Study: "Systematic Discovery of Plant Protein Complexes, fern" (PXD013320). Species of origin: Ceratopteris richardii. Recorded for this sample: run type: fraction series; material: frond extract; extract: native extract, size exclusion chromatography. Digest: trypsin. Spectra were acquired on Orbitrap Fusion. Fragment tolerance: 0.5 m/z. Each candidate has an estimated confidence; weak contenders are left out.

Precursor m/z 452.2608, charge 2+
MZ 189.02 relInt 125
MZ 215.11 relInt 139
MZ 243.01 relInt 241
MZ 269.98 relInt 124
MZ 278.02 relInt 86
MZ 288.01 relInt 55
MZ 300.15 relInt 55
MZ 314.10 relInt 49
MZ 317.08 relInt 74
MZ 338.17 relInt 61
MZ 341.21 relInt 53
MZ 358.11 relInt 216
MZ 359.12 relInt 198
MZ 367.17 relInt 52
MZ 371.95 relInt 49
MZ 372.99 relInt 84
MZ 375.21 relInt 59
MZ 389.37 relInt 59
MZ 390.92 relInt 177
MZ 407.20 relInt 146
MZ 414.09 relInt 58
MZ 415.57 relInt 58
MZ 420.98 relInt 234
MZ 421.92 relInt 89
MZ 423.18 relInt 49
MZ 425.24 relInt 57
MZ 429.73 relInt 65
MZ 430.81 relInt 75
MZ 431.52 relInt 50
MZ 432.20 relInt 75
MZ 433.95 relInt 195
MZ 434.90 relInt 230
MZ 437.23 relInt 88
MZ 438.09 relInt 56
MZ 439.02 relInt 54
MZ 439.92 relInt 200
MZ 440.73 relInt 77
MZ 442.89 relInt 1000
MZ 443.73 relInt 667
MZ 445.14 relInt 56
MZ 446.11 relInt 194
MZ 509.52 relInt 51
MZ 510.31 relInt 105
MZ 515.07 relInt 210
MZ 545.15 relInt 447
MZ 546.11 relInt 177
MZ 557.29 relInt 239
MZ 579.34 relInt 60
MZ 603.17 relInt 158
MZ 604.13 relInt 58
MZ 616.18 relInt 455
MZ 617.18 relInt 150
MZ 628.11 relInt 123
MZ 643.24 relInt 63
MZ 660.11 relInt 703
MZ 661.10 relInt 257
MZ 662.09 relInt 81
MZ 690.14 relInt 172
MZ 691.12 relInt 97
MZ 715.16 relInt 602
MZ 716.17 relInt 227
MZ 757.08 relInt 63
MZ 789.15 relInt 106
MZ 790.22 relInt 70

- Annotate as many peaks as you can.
  375.21 is y(3) +VEK; 545.15 is y(5) +GI; 616.18 is y(6) +A; 715.16 is y(7) +V; 189.02 is b(2) +TS; 288.01 is b(3) +V; 628.11 is b(7); 269.98 is b(3)-18; 358.11 is y(7)^2 or y(3)-17; 442.89 is precursor-18^2; 546.11 is y(5) M+1; 617.18 is y(6) M+1; 716.17 is y(7) M+1

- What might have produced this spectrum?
  TSVAGIVEK
Estimated probability: 98%

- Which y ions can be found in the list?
  y3, y5, y6 and y7.

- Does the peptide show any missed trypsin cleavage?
  Count: 0.